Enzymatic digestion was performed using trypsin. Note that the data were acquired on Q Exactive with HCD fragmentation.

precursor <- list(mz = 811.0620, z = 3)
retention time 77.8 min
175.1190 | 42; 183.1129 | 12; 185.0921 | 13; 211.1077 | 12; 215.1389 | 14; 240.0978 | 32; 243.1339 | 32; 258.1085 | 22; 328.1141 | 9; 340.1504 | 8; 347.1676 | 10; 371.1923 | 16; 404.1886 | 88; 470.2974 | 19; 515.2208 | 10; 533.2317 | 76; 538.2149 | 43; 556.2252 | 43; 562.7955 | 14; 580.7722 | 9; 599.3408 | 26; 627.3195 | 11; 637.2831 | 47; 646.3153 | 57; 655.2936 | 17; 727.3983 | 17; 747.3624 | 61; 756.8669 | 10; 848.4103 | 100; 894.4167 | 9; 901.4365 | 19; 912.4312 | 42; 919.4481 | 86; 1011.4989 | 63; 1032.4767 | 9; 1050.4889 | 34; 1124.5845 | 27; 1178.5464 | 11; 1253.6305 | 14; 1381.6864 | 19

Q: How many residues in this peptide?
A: 22 amino acid residues.

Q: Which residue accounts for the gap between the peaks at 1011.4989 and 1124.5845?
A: The step is 113.0856; leucine or isoleucine (L/I) has residue mass 113.0841 and matches it.

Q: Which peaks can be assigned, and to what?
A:
- 175.1190: y1
- 183.1129: a2
- 211.1077: b2
- 215.1389: TL internal
- 240.0978: EQ-H2O internal
- 243.1339: LE internal
- 258.1085: EQ internal
- 340.1504: b3
- 347.1676: y3
- 371.1923: LEQ internal
- 404.1886: y4
- 470.2974: KEVL internal
- 515.2208: y5-H2O
- 533.2317: y5
- 538.2149: b5-H2O
- 556.2252: b5
- 562.7955: b10(2+)
- 580.7722: y11-H2O(2+)
- 627.3195: b11(2+)
- 637.2831: b6-H2O
- 646.3153: y6
- 655.2936: b6
- 747.3624: y7
- 756.8669: b13(2+)
- 848.4103: y8
- 894.4167: b8-H2O
- 901.4365: y9-H2O
- 912.4312: b8
- 919.4481: y9
- 1011.4989: b9
- 1032.4767: y10-H2O
- 1050.4889: y10
- 1124.5845: b10
- 1178.5464: y11
- 1253.6305: b11
- 1381.6864: b12

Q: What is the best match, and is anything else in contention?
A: (-17.03)-QVEDTVKEVLEQMATTLEGGDR
Conf.: very high, 99%
Competing matches: none found